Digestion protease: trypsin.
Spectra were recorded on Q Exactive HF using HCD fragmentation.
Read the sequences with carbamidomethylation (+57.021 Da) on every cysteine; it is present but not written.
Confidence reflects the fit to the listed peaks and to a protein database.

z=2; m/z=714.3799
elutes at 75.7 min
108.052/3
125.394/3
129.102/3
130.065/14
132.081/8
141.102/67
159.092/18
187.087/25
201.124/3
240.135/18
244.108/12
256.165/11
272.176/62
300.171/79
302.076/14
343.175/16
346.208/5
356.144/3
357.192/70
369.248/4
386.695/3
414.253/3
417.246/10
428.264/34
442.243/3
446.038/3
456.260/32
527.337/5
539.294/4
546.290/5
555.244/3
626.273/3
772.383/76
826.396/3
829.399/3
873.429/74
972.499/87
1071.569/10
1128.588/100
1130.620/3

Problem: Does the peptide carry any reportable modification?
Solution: The answer is no.

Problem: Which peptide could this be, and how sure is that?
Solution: LWGVVTPEEAQAK
Confidence in the match: very strong

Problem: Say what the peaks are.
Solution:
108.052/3 [n/a]
125.394/3 [n/a]
129.102/3 [y1-H2O]
130.065/14 [n/a]
132.081/8 [n/a]
141.102/67 [n/a]
159.092/18 [W immonium]
187.087/25 [n/a]
201.124/3 [y2-NH3]
240.135/18 [n/a]
244.108/12 [WG internal]
256.165/11 [GVV internal]
272.176/62 [a2]
300.171/79 [b2]
302.076/14 [n/a]
343.175/16 [WGV internal]
346.208/5 [y3]
356.144/3 [PEE internal]
357.192/70 [b3]
369.248/4 [n/a]
386.695/3 [y7²⁺]
414.253/3 [n/a]
417.246/10 [y4]
428.264/34 [a4]
442.243/3 [WGVV internal]
446.038/3 [n/a]
456.260/32 [b4]
527.337/5 [n/a]
539.294/4 [n/a]
546.290/5 [y5]
555.244/3 [PEEAQ internal]
626.273/3 [n/a]
772.383/76 [y7]
826.396/3 [n/a]
829.399/3 [n/a]
873.429/74 [y8]
972.499/87 [y9]
1071.569/10 [y10]
1128.588/100 [y11]
1130.620/3 [n/a]

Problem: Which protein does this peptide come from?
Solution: UDP-galactopyranose mutase (BSQ49_00365, A0A3Q8CJE6, Liquorilactobacillus hordei), residues 103 to 115.